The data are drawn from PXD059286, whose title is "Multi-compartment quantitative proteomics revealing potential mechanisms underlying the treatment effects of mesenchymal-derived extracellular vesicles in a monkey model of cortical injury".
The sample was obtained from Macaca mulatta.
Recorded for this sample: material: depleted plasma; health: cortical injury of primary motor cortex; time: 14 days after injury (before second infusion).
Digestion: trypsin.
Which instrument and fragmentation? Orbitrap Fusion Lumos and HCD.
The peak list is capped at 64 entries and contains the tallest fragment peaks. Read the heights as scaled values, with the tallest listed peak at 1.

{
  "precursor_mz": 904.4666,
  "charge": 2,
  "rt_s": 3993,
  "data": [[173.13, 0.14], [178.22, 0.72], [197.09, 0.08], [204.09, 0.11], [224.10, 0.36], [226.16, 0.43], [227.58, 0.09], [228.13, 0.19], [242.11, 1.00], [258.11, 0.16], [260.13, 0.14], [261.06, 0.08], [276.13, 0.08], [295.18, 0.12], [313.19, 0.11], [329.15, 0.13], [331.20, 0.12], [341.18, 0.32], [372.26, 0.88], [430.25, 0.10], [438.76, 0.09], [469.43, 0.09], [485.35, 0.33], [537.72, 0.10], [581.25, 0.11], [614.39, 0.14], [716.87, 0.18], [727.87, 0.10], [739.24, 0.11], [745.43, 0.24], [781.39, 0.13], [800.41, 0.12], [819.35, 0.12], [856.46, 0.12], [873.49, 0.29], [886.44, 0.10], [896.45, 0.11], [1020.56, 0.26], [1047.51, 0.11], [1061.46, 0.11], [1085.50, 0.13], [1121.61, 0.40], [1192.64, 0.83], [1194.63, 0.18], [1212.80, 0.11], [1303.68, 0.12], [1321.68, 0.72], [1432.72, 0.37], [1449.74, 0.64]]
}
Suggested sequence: ASTVQEATFQMELPKK
Confidence: 0.99
Modifications: none
Mass error: +0.0 ppm
Explained intensity: 67%
Cleavages seen: 11 of 15
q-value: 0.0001
Precursor neutral mass: 1806.919 Da
Ions assigned:
242.11 → b3-H2O
372.26 → y3
1192.64 → y10
1321.68 → y11
1449.74 → y12
226.16 → PK internal
1121.61 → y9
1432.72 → y12-NH3
485.35 → y4
341.18 → b4-H2O
873.49 → y7
1020.56 → y8
745.43 → y6
228.13 → VQ internal
716.87 → y12-NH3^2+
258.11 → QE internal
614.39 → y5
260.13 → b3
329.15 → QEA internal
1303.68 → y11-H2O
856.46 → y7-NH3
276.13 → FQ internal